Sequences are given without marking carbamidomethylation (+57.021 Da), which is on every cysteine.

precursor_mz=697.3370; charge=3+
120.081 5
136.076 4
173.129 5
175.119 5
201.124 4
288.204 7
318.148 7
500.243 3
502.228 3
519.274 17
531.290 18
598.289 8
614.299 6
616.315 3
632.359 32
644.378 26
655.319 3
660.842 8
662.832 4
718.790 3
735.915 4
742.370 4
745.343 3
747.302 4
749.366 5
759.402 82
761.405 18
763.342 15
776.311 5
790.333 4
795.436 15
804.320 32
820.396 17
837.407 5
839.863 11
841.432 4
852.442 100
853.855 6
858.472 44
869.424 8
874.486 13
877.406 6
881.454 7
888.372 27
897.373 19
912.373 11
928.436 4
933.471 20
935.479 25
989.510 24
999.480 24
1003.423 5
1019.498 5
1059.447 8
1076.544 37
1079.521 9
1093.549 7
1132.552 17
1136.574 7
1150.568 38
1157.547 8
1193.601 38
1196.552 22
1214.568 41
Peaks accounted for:
- 136.076: immonium Y
- 175.119: y1
- 288.204: y2
- 318.148: b3
- 500.243: y8(2+)
- 519.274: y4
- 614.299: b7-H2O
- 632.359: y5
- 655.319: y12-H2O(2+)
- 745.343: b8-H2O
- 749.366: y14-H2O(2+)
- 763.342: b8
- 852.442: y7
- 935.479: y8-CH4SO
- 999.480: y8
- 1093.549: y10-CH4SO
- 1150.568: y11-CH4SO
- 1157.547: y10
- 1196.552: y11-H2O
- 1214.568: y11
Candidate: VAM(ox)IGSGMIGGTM(ox)GYLCALR (95%)
Modified residues: oxidation on M3 and oxidation on M13 | Theoretical neutral mass: 2088.9829 Da | Bond coverage: 10 of 19 | Protein match: L-lactate dehydrogenase (BN1205_023290, A0A0F7UY31) | Residues: 12-31 | Neutral mass: 2088.989 Da

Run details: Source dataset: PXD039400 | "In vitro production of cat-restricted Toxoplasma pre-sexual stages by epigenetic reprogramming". The study's record names Homo sapiens and Toxoplasma gondii RH. Infected human fibroblasts were lysed in cell lysis buffer. Proteins were stacked on a NuPAGE gel and digested in-gel with trypsin. NanoLC-MS/MS used a 200 cm µPAC column, a 360-min gradient and a Q Exactive HF. Sample conditions: strain: RH AP2XII-1 mAID / AP2XI-2 mAID; material: infected human foreskin fibroblast cells; genotype: AP2XII-1 and AP2XI-2 conditional double knockdown (auxin-inducible degron); treatment: indole-3-acetic acid (AP2 depletion); time: 48 h; medium: DMEM with 10% fetal bovine serum. Proteins were digested with trypsin. Spectra from Q Exactive HF.